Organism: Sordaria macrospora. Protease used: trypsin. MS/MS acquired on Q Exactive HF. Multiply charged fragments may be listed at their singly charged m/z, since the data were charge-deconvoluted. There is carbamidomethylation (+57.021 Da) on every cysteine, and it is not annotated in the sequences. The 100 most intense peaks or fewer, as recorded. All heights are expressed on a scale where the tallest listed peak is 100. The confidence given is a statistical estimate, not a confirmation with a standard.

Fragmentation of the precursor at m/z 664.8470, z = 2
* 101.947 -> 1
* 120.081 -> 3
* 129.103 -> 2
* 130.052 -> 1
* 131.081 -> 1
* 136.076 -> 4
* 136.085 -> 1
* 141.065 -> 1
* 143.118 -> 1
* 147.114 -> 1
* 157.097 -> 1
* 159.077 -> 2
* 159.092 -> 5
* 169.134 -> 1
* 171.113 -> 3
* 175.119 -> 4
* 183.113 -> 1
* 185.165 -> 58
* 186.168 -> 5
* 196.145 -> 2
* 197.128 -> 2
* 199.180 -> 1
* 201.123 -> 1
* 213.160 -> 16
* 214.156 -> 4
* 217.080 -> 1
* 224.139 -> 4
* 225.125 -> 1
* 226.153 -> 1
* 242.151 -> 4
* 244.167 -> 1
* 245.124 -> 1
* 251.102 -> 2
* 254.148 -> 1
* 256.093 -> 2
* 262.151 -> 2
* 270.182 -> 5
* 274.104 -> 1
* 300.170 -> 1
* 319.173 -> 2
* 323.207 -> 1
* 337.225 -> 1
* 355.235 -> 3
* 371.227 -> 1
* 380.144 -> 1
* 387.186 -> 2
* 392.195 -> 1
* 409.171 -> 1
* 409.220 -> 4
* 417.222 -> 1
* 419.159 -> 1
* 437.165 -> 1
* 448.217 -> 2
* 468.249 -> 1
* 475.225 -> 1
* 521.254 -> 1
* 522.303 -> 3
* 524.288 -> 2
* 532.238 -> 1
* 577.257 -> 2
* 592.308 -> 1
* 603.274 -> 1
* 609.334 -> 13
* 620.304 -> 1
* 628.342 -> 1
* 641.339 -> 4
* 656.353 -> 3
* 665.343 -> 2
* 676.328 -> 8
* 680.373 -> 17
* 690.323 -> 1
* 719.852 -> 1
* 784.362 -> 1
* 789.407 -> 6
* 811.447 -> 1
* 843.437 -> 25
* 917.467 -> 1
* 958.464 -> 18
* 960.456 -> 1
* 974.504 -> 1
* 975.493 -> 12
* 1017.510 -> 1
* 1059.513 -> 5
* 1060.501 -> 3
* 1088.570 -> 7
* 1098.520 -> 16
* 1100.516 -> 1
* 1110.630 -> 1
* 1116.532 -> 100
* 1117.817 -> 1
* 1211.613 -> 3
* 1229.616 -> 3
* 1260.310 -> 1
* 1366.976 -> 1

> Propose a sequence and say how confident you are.
VIGTDYASLFSR - 0.99

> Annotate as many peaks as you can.
y10 1116.532
a2 185.165
y7 843.437
y8 958.464
y6 680.373
b2 213.160
y10-H2O 1098.520
y5 609.334
y9 1059.513
a2 iso1 186.168
b3 270.182
y3 409.220
y1 175.119
Imm-Y 136.076
y11 1229.616
y4 522.303
Imm-F 120.081
int(IG) 171.113
y11-H2O 1211.613
y2 262.151
int(GT) 159.077
int(GTD-H2O) 256.093
int(IGTD) 387.186
y2-NH3 245.124
int(GT-H2O) 141.065
int(SL) 201.123
int(GTD) 274.104
int(GT-CO) 131.081
b4 371.227
y9-H2O++ 521.254
int(TDY) 380.144
y3-NH3 392.195
y5-NH3 592.308
int(TD) 217.080
b5-H2O 468.249
int(GTDY) 437.165
int(SL-H2O) 183.113
int(IG-CO) 143.118

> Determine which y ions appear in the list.
y1, y2, y3, y4, y5, y6, y7, y8, y9, y10 and y11.

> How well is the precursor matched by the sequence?
+1.7 ppm, based on a calculated m/z of 664.8459.